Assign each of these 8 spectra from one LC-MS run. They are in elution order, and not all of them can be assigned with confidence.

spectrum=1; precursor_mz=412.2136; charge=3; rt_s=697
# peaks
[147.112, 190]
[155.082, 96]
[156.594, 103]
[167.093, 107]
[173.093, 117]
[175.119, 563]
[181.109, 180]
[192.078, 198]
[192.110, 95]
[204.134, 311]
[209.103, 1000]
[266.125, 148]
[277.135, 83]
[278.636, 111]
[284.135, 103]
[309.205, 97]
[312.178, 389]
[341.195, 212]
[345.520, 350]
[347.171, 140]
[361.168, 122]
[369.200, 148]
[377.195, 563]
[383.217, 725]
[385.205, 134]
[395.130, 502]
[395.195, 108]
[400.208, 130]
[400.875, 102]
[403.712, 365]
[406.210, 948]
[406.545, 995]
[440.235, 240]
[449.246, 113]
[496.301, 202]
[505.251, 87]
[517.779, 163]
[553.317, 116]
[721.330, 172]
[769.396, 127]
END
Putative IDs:
* EAHKSE[Carbamidomethyl]IAHR: 0.70
Fragment matches:
m/z 156.594: y2^2
m/z 173.093: a2
m/z 175.119: y1
m/z 181.109: internal AH-CO
m/z 192.110: y3^2
m/z 209.103: internal AH
m/z 277.135: b5^2
m/z 312.178: y2
m/z 345.520: y8^3
m/z 361.168: b6-H2O^2
m/z 369.200: y9^3
m/z 383.217: y3
m/z 385.205: y6^2
m/z 406.210: parent-H2O^3
m/z 406.545: parent-NH3^3
m/z 440.235: y7-H2O^2
m/z 449.246: y7^2
m/z 496.301: y4
m/z 517.779: y8^2
m/z 721.330: b6-H2O
m/z 769.396: y6

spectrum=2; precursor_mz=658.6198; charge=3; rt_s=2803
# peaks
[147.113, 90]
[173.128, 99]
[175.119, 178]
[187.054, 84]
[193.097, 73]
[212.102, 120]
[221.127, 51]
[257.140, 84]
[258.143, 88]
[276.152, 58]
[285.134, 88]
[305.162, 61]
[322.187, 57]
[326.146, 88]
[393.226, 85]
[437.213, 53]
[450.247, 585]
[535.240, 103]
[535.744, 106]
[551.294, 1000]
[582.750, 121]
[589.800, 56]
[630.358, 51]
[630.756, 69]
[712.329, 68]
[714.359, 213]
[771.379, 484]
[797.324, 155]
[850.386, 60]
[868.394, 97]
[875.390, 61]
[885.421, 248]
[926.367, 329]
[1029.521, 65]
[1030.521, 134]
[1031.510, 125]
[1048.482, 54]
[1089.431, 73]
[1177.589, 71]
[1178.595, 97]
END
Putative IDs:
* C[Pyro-carbamidomethyl]APNNKEEYNGYTGAFR: 0.65
Fragment matches:
m/z 175.119: y1
m/z 187.054: a2
m/z 212.102: internal PN
m/z 258.143: internal KE
m/z 276.152: y5^2
m/z 305.162: y2-NH3
m/z 322.187: y2
m/z 326.146: internal PNN
m/z 393.226: y3
m/z 450.247: y4
m/z 551.294: y5
m/z 630.756: b11^2
m/z 712.329: internal PNNKEE
m/z 714.359: y6
m/z 771.379: y7
m/z 797.324: b7
m/z 868.394: y8-NH3
m/z 885.421: y8
m/z 926.367: b8
m/z 1048.482: y9
m/z 1089.431: b9

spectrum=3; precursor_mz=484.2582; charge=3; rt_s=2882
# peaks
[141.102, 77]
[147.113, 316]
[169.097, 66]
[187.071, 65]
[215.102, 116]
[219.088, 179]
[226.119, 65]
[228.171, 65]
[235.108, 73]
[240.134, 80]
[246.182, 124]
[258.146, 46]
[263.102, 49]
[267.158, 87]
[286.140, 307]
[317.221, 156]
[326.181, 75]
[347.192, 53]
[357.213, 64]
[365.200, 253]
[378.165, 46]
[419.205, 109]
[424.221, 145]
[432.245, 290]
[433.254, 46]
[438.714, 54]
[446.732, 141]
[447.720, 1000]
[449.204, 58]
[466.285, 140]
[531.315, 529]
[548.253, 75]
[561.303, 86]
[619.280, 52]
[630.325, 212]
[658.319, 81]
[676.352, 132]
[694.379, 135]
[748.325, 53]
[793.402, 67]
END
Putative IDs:
* VKDFAN[Ammonia-loss]VYVDAVK: 0.75
Fragment matches:
m/z 147.113: y1
m/z 228.171: b2
m/z 246.182: y2
m/z 286.140: internal VDA
m/z 317.221: y3
m/z 378.165: internal YVD
m/z 432.245: y4
m/z 449.204: internal YVDA
m/z 531.315: y5
m/z 561.303: b5
m/z 630.325: a6
m/z 658.319: b6
m/z 676.352: y12^2
m/z 694.379: y6

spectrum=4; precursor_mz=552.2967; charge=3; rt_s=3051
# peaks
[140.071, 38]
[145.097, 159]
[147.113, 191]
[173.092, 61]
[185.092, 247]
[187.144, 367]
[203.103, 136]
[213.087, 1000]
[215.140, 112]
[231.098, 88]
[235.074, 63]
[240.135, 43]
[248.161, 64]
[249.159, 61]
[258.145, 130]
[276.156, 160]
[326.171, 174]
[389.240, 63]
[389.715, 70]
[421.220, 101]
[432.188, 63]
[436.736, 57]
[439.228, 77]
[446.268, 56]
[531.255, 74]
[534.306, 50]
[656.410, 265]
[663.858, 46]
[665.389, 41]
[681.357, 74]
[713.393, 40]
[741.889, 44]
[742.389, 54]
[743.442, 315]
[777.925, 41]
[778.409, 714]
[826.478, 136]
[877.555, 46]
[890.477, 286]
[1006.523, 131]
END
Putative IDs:
* T[Dehydrated]EVNTNHVLIYIEK: 0.15
* TEVNT[Dehydrated]NHVLIYIEK: 0.10
* TE[Dehydrated]VNTNHVLIYIEK: 0.10
Positional isomers that this scan does not fully resolve.
Fragment matches for the leading candidate:
m/z 147.113: y1
m/z 185.092: a2
m/z 213.087: b2
m/z 258.145: y2-H2O
m/z 276.156: y2
m/z 389.240: y3
m/z 663.858: y11-NH3^2
m/z 665.389: y5
m/z 713.393: y12-NH3^2

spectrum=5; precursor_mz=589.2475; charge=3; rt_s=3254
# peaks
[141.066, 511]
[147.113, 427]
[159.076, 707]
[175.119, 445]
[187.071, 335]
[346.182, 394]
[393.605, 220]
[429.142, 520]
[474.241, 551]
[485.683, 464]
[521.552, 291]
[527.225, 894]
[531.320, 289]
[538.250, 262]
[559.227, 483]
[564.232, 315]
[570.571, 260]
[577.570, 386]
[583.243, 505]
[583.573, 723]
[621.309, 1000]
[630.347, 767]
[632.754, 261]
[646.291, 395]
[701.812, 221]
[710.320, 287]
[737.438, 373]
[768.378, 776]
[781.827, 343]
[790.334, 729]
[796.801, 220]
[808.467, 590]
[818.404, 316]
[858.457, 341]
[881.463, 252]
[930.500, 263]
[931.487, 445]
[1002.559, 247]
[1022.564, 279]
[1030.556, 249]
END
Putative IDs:
* GEC[Carbamidomethyl]QSEGVLFFQGNR, carrying a calcium ion in place of two protons (+37.947 Da) at an undetermined site: 0.90
Fragment matches:
m/z 159.076: a2
m/z 175.119: y1
m/z 187.071: b2
m/z 346.182: y3
m/z 474.241: y4
m/z 527.225: y13^3
m/z 583.243: parent-H2O^3
m/z 583.573: parent-NH3^3
m/z 621.309: y5
m/z 646.291: y11^2
m/z 701.812: y12-NH3^2
m/z 710.320: y12^2
m/z 768.378: y6
m/z 781.827: y13-NH3^2
m/z 790.334: y13^2
m/z 881.463: y7

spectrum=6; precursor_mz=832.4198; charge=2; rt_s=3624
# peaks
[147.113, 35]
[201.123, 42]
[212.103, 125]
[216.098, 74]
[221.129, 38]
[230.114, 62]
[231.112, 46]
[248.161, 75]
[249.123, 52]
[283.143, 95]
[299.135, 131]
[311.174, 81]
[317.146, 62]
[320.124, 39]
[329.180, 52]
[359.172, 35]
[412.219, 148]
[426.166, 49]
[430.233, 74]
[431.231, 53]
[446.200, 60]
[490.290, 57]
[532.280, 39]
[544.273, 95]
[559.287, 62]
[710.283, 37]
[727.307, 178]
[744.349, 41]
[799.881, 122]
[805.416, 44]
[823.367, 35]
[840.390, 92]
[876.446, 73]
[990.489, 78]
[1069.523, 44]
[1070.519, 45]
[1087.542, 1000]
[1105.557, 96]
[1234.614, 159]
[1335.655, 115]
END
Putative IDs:
* LSQTFPNAD[Dehydrated]FAEITK: 0.80
* LSQTFPNADFAE[Dehydrated]ITK: 0.05
Positional isomers that this scan does not fully resolve.
Protein match: Albumin (Alb, P07724)
Location: 243-257
Species: Mus musculus
Fragment matches for the leading candidate:
m/z 147.113: y1
m/z 201.123: b2
m/z 212.103: internal PN
m/z 216.098: internal SQ
m/z 221.129: internal TF-CO
m/z 230.114: internal QT
m/z 231.112: internal TF-H2O
m/z 248.161: y2
m/z 249.123: internal TF
m/z 283.143: internal PNA
m/z 299.135: internal SQT-H2O
m/z 311.174: b3-H2O
m/z 317.146: internal SQT
m/z 329.180: b3
m/z 359.172: internal FPN
m/z 412.219: b4-H2O
m/z 430.233: b4
m/z 490.290: y4
m/z 544.273: y10^2
m/z 559.287: b5-H2O
m/z 805.416: y7
m/z 876.446: y8
m/z 990.489: y9
m/z 1069.523: y10-H2O
m/z 1070.519: y10-NH3
m/z 1087.542: y10
m/z 1234.614: y11
m/z 1335.655: y12

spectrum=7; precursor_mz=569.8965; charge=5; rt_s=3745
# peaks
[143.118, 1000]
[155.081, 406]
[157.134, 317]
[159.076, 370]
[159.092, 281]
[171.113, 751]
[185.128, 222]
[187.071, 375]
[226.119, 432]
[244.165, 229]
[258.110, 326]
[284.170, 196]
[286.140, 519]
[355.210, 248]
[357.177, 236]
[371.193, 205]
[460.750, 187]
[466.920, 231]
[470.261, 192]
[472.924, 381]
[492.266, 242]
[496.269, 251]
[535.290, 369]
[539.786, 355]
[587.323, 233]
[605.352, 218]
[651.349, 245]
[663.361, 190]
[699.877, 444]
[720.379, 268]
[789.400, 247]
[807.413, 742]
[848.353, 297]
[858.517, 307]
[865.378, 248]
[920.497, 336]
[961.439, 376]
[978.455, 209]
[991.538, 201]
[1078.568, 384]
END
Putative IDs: unidentified

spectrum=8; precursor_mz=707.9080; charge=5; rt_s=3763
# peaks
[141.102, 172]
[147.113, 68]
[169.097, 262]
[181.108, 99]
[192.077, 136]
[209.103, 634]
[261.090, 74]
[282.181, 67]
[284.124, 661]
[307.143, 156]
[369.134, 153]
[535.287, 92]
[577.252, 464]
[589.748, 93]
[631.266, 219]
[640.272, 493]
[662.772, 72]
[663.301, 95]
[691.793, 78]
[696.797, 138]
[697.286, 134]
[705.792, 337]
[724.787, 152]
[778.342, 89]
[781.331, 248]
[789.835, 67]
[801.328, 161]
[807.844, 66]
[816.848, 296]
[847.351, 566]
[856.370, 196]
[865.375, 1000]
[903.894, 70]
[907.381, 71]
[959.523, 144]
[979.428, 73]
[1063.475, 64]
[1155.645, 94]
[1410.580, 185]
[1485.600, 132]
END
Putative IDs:
* AHC[Carbamidomethyl]LSEVEHDTMPADLPAIAADFVEDQEVC[Carbamidomethyl]K with a calcium ion in place of two protons (+37.947 Da) (unlocalised): 0.90
Protein match: Albumin (Alb, P07724)
Location: 311-341
Species: Mus musculus
Fragment matches:
m/z 141.102: internal PA-CO
m/z 147.113: y1
m/z 169.097: internal PA
m/z 181.108: a2
m/z 209.103: b2
m/z 282.181: internal LPA
m/z 284.124: internal PAD
m/z 307.143: y2
m/z 369.134: b3
m/z 589.748: b10^2
m/z 631.266: b11-H2O^2
m/z 640.272: b11^2
m/z 705.792: b12^2
m/z 724.787: y12^2
m/z 778.342: y6
m/z 781.331: y13^2
m/z 789.835: b14^2
m/z 807.844: y14-H2O^2
m/z 816.848: y14^2
m/z 847.351: b15^2
m/z 856.370: y15-H2O^2
m/z 865.375: y15^2
m/z 903.894: b16^2
m/z 907.381: y7
m/z 979.428: y17^2
m/z 1410.580: b12

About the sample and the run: Taxon: Mus musculus. The study asks how loss of the intracellular protein disulphide isomerase ERp5 (Pdia6) affects platelet ER stress and secretion, using mice with a platelet-specific ERp5 knockout (Pf4Cre+/ERp5fl/fl) and wild-type controls. Platelet lysates and thrombin-activated releasates were profiled by label-free proteomics. Conditions of this sample: genotype: wild type; material: platelet releasate; treatment: thrombin 0.5 U/ml; time: 5 min; sex: male. Cleavage enzyme: trypsin. The instrument in this experiment was Q Exactive HF; ions were fragmented by HCD.